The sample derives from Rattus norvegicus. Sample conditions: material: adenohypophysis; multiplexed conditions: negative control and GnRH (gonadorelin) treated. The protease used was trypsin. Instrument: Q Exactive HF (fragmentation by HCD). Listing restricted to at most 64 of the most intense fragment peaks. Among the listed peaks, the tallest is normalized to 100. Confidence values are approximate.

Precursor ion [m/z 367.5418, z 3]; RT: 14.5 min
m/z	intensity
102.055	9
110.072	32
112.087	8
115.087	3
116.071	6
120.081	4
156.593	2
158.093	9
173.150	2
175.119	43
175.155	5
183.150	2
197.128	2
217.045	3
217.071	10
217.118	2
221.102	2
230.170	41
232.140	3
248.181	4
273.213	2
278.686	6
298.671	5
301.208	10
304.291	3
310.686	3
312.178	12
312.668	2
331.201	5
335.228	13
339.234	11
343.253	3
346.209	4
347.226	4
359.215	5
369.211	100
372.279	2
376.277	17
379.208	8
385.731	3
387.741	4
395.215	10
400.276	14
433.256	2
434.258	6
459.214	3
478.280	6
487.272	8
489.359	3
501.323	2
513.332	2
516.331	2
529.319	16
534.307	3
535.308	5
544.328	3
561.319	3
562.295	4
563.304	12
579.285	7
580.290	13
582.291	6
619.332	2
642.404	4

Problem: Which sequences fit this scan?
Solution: [+229.1629]-AVELM[+15.9949]HR
Match confidence: very strong, 99%

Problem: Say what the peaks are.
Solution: immonium E 102.055, immonium H 110.072, immonium R-NH3 112.087, y(2)++ 156.593, y(1)-NH3+ 158.093, y(1)+ 175.119, cleaved tag 230.170, a(1)+ 273.213, b(1)+ 301.208, y(2)+ 312.178, parent-CH4SO+++ 346.209, a(2)+ 372.279, y(3)-CH4SO+ 395.215, b(2)+ 400.276, y(3)+ 459.214, a(3)+ 501.323, b(3)+ 529.319, b(4)+ 642.404

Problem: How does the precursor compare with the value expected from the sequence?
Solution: Calculated m/z 367.5410 implies an error of +2.2 ppm.

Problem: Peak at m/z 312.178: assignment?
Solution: Ion y(2)+ is the peak at m/z 312.178: the last 2 residues (HR), charge 1+.